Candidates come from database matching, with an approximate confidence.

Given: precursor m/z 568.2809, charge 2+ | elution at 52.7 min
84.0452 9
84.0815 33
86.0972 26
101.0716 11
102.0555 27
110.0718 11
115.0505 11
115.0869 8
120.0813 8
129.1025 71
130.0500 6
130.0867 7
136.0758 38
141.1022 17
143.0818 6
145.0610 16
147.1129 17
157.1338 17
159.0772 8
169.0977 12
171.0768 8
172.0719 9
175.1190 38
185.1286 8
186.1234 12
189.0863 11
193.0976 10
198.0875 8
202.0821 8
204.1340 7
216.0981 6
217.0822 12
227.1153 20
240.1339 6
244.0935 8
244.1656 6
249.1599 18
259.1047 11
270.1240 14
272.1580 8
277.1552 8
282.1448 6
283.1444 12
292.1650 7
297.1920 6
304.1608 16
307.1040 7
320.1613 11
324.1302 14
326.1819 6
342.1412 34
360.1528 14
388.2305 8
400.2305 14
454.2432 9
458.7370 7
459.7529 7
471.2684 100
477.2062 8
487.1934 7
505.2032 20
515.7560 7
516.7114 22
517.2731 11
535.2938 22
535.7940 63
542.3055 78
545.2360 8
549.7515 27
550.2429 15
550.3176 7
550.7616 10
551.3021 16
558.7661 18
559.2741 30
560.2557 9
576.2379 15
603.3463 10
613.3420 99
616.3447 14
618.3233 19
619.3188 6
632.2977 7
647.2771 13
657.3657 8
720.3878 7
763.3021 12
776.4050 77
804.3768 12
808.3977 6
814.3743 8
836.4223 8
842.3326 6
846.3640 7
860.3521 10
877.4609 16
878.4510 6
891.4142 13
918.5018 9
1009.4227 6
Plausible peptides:
1) SGGGTYAAPAQR: 99%
Molecular formula: C47H74N16O17; Monoisotopic mass: 1134.5418 Da; Error: +4.8 ppm; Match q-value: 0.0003
Fragment matches:
y1: 175.1190
y4: 471.2684
y5: 542.3055
y6: 613.3420
y7: 776.4050
y8: 877.4609
b2: 145.0610
b3: 202.0821
b4: 259.1047
b5: 360.1528
y4-NH3: 454.2432
y9-H2O 2+: 458.7370
y11-H2O 2+: 515.7560
b5-H2O: 342.1412
b6-H2O: 505.2032
b7-H2O: 576.2379
b8-H2O: 647.2771
prec-H2O 2+: 559.2741
int(GGG): 172.0719
int(GGT-H2O): 198.0875
int(GGT): 216.0981
int(AAP): 240.1339
Imm-Q-NH3: 84.0452
Imm-Q: 101.0716
Imm-Y: 136.0758

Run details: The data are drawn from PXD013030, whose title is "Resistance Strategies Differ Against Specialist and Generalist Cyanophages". Recorded for this sample: organism: Synechococcus; treatment: cyanophage infection. The proteins underwent trypsin digestion. Instrument: Q Exactive; fragmentation: HCD.